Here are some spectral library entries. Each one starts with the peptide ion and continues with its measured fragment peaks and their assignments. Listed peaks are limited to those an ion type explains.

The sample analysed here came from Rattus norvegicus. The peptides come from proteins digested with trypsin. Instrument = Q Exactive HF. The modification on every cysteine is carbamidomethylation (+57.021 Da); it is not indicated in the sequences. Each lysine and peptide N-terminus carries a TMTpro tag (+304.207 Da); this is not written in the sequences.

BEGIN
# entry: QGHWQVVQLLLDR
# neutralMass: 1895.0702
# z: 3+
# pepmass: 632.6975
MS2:
627.353 : 999 b(3)
599.358 : 664 a(3)
856.525 : 621 y(7)
159.092 : 600 W immonium
941.491 : 592 b(5)
955.594 : 534 y(8)
175.119 : 466 y(1)
1083.652 : 442 y(9)
813.432 : 360 b(4)
757.457 : 328 y(6)
490.294 : 307 b(2)
110.071 : 299 H immonium
1040.560 : 239 b(6)
1269.732 : 232 y(10)
1066.626 : 203 y(9)-NH3
629.398 : 175 y(5)
785.438 : 146 a(4)
433.273 : 135 b(1)
516.314 : 108 y(4)
913.496 : 103 a(5)
740.430 : 89 y(6)-NH3
315.145 : 78 int. WQ
1139.628 : 74 b(7)
1267.687 : 72 b(8)
1012.564 : 69 a(6)
403.230 : 59 y(3)
440.284 : 55 int. VVQL
228.134 : 54 int. QV
1463.813 : 53 y(12)
END
Reliability: near certain

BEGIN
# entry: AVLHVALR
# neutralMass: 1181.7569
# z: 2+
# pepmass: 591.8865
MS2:
725.463 : 999 b(4)
588.404 : 689 b(3)
110.071 : 580 H immonium
175.119 : 481 y(1)
475.320 : 253 b(2)
376.251 : 180 b(1)
448.287 : 153 b(6)^2
595.368 : 152 y(5)
697.467 : 129 a(4)
412.769 : 120 b(5)^2
359.240 : 120 y(3)
350.219 : 119 int. VLH
578.340 : 115 y(5)-NH3
458.308 : 93 y(4)
421.256 : 85 int. LHVA
305.214 : 82 intact tag
807.520 : 82 y(7)
824.531 : 77 b(5)
END
Reliability: near certain

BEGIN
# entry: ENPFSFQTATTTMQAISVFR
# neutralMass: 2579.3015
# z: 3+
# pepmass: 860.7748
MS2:
548.300 : 999 b(2)
879.453 : 742 b(5)
1254.650 : 640 y(11)
120.081 : 568 F immonium
792.421 : 567 b(4)
1153.597 : 541 y(10)
1052.555 : 457 y(9)
1325.686 : 384 y(12)
951.508 : 380 y(8)
1426.735 : 345 y(13)
820.467 : 328 y(7)
508.288 : 299 y(4)
1026.522 : 280 b(6)
1237.618 : 271 b(8)-H2O
1008.512 : 264 b(6)-H2O
692.409 : 259 y(6)
764.426 : 243 a(4)
621.372 : 161 y(5)
645.352 : 158 b(3)
434.257 : 153 b(1)
1255.627 : 152 b(8)
175.119 : 134 y(1)
212.103 : 113 int. NP
322.187 : 98 y(2)
276.134 : 96 int. FQ
359.171 : 88 int. NPF
1408.723 : 87 y(13)-H2O
1308.654 : 82 b(9)-H2O
998.527 : 80 a(6)
1307.672 : 72 y(12)-H2O
851.457 : 71 a(5)
1554.796 : 64 y(14)
1536.780 : 57 y(14)-H2O
END
Reliability: near certain

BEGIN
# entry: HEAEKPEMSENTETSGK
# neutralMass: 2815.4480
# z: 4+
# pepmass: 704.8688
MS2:
1203.697 : 999 b(5)
1429.793 : 404 b(7)
595.373 : 395 y(3)
696.421 : 395 y(4)
508.341 : 371 y(2)
1890.949 : 293 b(11)
1776.907 : 282 b(10)
1560.833 : 278 b(8)
1973.988 : 199 b(12)-H2O
1647.864 : 140 b(9)
1629.854 : 137 b(9)-H2O
771.395 : 118 b(4)
1758.896 : 113 b(10)-H2O
1175.702 : 106 a(5)
825.464 : 100 y(5)
451.320 : 95 y(1)
571.316 : 95 b(2)
642.353 : 79 b(3)
1748.912 : 78 a(10)
1991.998 : 77 b(12)
442.273 : 63 b(1)
1401.796 : 60 a(7)
2103.021 : 58 b(13)-H2O
2121.039 : 58 b(13)
305.214 : 57 intact tag
1532.837 : 47 a(8)
227.103 : 44 int. PE
807.453 : 43 y(5)-H2O
1872.937 : 40 b(11)-H2O
1862.952 : 35 a(11)
688.261 : 34 int. PEMSEN
1300.750 : 34 b(6)
END
Reliability: near certain

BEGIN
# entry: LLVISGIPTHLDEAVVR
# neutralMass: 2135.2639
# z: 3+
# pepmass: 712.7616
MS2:
1136.605 : 999 y(10)
630.451 : 647 b(3)
938.505 : 420 y(8)
887.588 : 383 b(6)
801.446 : 331 y(7)
531.382 : 314 b(2)
110.071 : 242 H immonium
688.362 : 234 y(6)
869.577 : 220 b(6)-H2O
1039.553 : 218 y(9)
743.535 : 209 b(4)
573.335 : 169 y(5)
1000.672 : 145 b(7)
418.298 : 135 b(1)
1393.743 : 107 y(13)
830.566 : 101 b(5)
1118.589 : 96 y(10)-H2O
175.119 : 76 y(1)
812.556 : 67 b(5)-H2O
444.293 : 60 y(4)
972.677 : 59 a(7)
1506.826 : 51 y(14)
1306.711 : 50 y(12)
602.456 : 30 a(3)
171.113 : 29 int. GI
336.166 : 28 int. PTH
251.150 : 28 int. HL
END
Reliability: near certain